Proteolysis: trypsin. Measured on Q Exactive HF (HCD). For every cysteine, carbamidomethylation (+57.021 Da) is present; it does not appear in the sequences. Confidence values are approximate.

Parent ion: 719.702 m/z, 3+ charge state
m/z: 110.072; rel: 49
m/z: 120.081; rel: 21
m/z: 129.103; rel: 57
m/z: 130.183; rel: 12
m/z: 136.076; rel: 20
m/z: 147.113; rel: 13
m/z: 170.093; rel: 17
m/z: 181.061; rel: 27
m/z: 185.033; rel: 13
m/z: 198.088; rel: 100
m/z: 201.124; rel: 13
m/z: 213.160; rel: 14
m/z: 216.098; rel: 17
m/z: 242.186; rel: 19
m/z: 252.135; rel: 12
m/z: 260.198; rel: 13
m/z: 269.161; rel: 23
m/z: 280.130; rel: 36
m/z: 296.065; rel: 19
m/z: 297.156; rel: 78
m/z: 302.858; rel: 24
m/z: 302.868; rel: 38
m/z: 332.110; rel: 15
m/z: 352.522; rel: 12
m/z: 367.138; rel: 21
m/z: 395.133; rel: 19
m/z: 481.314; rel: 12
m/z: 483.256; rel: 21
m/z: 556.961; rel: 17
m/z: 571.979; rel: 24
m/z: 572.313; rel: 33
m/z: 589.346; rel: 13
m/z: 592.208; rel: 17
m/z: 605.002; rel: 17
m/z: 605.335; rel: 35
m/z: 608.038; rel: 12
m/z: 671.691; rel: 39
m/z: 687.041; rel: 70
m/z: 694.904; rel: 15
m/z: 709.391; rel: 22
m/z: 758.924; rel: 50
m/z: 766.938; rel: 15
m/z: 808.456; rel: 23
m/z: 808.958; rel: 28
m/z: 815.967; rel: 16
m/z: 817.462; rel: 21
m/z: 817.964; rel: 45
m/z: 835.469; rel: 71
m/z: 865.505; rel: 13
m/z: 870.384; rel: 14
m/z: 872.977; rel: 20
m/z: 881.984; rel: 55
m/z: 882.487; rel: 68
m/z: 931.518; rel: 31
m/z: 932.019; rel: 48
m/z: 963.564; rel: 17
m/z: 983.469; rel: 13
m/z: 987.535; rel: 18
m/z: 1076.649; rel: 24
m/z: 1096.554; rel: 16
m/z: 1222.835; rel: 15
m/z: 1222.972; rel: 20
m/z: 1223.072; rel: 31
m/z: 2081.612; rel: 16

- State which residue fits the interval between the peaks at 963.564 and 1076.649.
  The separation is 113.085, consistent with leucine or isoleucine (L/I) at residue mass 113.084.

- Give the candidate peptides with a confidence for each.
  {"S(ph)QVETDDLILKPGVVHVID": "99%"}

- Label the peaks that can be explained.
  198.088: b(2)-H3PO4 | 297.156: b(3)-H3PO4 | 835.469: y(8) | 687.041: parent-H3PO4(3+) | 882.487: y(16)(2+)+i | 881.984: y(16)(2+) | 110.072: imm H | 932.019: y(17)(2+)+i | 931.518: y(17)(2+) | 808.958: y(15)-H2O(2+)+i | 1076.649: y(10) | 808.456: y(15)-H2O(2+) | 483.256: y(4) | 817.462: y(15)(2+) | 367.138: a(3) | 872.977: y(16)-H2O(2+) | 242.186: int LK | 296.065: b(2) | 395.133: b(3) | 963.564: y(9) | 1096.554: b(10)-H3PO4 | 332.110: int TDD | 766.938: y(14)(2+) | 213.160: int VI | 870.384: b(8)-H3PO4 | 983.469: b(9)-H3PO4 | 589.346: int PGVVHV

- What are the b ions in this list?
  b2 and b3.

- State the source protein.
  Aquaporin-4 (AQP4, P55087), residues 285 to 303.